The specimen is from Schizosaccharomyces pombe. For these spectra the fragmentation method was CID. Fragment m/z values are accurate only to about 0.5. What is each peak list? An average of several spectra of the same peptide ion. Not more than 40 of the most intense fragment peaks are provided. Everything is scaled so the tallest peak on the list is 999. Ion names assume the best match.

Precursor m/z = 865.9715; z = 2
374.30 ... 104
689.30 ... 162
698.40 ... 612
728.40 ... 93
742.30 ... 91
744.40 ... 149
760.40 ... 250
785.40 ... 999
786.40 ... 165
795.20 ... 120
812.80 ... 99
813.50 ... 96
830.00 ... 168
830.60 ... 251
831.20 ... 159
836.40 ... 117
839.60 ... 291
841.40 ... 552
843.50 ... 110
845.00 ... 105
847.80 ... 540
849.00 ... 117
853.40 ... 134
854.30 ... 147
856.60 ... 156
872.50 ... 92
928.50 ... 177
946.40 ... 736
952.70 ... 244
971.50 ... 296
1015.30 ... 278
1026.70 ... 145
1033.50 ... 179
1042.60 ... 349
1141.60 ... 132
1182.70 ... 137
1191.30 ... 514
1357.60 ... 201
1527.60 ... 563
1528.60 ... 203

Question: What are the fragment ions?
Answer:
- 374.30: y4
- 689.30: b6
- 698.40: y7
- 742.30: b7-H2O
- 760.40: b7
- 785.40: y8
- 786.40: y8 isotope
- 841.40: b8-H2O
- 872.50: y9
- 928.50: b9-H2O
- 946.40: b9
- 971.50: y10
- 1033.50: b10
- 1042.60: y11
- 1141.60: y12
- 1357.60: b13
- 1527.60: b15
- 1528.60: b15 isotope

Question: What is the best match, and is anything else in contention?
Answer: DLTM(+15.99)IVAVSSPNLGIGK
ID confidence: secure, 99%

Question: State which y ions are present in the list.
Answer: y4, y7, y8, y9, y10, y11 and y12.

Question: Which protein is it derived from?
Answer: Dihydrofolate reductase (dfr1, P36591), residues 233 to 249.

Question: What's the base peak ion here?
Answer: The peak at m/z 785.40 belongs to y8, i.e. the last 8 residues (SPNLGIGK), charge 1+.